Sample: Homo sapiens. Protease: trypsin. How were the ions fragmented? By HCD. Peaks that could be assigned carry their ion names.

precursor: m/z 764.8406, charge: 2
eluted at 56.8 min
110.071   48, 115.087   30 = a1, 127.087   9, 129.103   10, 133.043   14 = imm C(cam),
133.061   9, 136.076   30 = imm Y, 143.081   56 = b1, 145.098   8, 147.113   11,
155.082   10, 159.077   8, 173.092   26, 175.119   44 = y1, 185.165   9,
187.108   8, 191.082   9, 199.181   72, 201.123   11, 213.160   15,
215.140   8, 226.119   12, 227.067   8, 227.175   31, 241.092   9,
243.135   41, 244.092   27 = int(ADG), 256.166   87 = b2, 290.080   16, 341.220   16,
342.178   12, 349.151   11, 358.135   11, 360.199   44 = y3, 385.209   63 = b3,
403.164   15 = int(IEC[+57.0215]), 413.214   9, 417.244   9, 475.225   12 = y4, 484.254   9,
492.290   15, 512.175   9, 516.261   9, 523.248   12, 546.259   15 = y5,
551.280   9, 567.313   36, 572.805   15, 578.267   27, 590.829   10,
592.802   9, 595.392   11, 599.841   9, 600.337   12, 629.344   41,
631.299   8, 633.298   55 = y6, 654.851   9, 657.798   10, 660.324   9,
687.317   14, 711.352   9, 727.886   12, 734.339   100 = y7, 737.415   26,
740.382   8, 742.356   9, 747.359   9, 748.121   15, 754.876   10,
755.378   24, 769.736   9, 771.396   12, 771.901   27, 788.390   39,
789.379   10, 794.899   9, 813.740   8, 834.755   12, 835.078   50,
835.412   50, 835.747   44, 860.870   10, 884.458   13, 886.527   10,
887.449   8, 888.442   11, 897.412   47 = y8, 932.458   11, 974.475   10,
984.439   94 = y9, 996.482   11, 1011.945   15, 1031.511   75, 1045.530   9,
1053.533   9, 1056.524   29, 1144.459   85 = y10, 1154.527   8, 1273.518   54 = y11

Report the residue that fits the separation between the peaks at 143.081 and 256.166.
The spacing of 113.085 matches leucine or isoleucine (L/I), whose residue mass is 113.084.

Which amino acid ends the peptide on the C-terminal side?
Arginine (R)

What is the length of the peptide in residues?
The peptide is 13 residues long.

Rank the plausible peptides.
1. [+43.0058]-VIEC[+57.0215]SYTSADGQR - 99%

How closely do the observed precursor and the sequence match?
Calculated m/z 764.8385 implies an error of +2.8 ppm.

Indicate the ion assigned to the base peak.
The ion observed at m/z 734.339 is y7. It represents the last 7 residues (TSADGQR), charge 1+.

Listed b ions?
b1, b2 and b3.

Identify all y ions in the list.
y1, y3, y4, y5, y6, y7, y8, y9, y10 and y11.